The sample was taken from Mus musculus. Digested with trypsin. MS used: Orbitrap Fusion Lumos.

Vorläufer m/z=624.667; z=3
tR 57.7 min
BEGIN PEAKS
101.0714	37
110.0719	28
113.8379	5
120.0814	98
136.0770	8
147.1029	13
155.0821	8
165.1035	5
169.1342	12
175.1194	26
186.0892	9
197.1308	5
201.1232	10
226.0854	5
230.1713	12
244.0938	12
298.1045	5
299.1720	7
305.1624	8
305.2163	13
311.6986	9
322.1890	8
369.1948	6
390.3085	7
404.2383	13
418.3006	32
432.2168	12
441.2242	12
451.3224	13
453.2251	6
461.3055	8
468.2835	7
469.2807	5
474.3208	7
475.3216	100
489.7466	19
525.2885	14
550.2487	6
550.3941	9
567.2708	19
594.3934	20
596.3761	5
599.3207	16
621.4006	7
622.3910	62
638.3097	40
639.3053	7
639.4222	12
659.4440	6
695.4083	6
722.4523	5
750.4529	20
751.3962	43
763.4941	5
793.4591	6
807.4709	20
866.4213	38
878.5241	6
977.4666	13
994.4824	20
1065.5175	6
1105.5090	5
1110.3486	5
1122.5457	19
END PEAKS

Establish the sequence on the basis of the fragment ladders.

Precursor neutral mass is 1870.979 Da (m/z 624.667, charge state 3+).

y series from the C-terminal end, starting value H2O + H+ (19.018):
y1 175.1194: +156.1016 = R
y2 322.1890: +147.0696 = F
y3 453.2251: +131.0361 = M
y4 567.2708: +114.0457 = N
y5 638.3097: +71.0389 = A
y6 751.3962: +113.0865 = L/I
y7 866.4213: +115.0251 = D
y8 994.4824: +128.0611 = Q
y9 1065.5175: +71.0351 = A
y10 1122.5457: +57.0282 = G
From the last y ion to the whole peptide (MH+): 749.44 = unidentified residues

b series, N-terminal residue first, counted from a proton (1.007):
b1 418.3006: +417.2933 = L/I with the terminal +304.21
b2 475.3216: +57.0210 = G
b3 622.3910: +147.0694 = F
b4 750.4529: +128.0619 = Q
b5 807.4709: +57.0180 = G

This spectrum was matched to [TMTpro]-LGFQGAQDLANMFR, which has a computed mass of 1870.968 Da. The masses do not tell L from I, so that choice is not read from the ladders.

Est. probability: 99%
What each peak is: 475.32: b2; 120.08: F immonium; 622.39: b3; 751.40: y6; 638.31: y5; 866.42: y7; 101.07: Q immonium; 418.30: b1; 175.12: y1; 807.47: b5; 750.45: b4; 594.39: a3; 994.48: y8; 567.27: y4; 1122.55: y10; 305.22: intact tag; 244.09: internal QD; 186.09: internal QG; 305.16: y2-NH3; 322.19: y2; 299.17: internal LAN; 390.31: a1; 550.25: y4-NH3; 453.23: y3; 1065.52: y9; 1105.51: y10-NH3; 722.45: a4